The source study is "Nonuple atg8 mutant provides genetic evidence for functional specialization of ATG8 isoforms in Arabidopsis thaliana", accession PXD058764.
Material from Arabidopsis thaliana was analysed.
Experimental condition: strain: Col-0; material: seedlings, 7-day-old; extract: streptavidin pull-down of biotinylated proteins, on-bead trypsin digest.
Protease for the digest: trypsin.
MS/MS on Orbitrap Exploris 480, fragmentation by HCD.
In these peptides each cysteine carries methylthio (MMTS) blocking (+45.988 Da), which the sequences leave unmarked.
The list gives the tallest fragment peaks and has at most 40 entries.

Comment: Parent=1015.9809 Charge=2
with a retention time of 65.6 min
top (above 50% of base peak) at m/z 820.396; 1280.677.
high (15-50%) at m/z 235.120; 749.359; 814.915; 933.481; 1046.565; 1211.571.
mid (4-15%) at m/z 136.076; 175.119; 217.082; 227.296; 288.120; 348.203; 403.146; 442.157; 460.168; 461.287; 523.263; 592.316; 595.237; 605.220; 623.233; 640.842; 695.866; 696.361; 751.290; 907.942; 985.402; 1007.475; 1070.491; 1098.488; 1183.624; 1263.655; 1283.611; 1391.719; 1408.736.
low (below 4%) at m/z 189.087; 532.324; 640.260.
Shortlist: {"SEADGYQPHLIAPEQGYR": 0.99}
Mods: none
Monoisotopic mass: 2029.9494 Da
Precursor error: -1.0 ppm
Backbone bonds with an ion: 13 of 17
Cleavage: one end was not made by the enzyme
Ion assignments:
175.12  y1
523.26  y4
749.36  y6
820.40  y7
933.48  y8
1046.57  y9
1183.62  y10
592.32  y10^2
1280.68  y11
640.84  y11^2
1408.74  y12
814.92  y14^2
907.94  y16^2
217.08  b2
288.12  b3
403.15  b4
460.17  b5
623.23  b6
751.29  b7
985.40  b9
1098.49  b10
1211.57  b11
1263.66  y11-17
1391.72  y12-17
695.87  y12-18^2
696.36  y12-17^2
442.16  b5-18
605.22  b6-18
189.09  a2
595.24  a6
1070.49  a10
1007.48  precursor-17^2
235.12  internal PH
348.20  internal PHL
461.29  internal PHLI
532.32  internal PHLIA
136.08  Imm-Y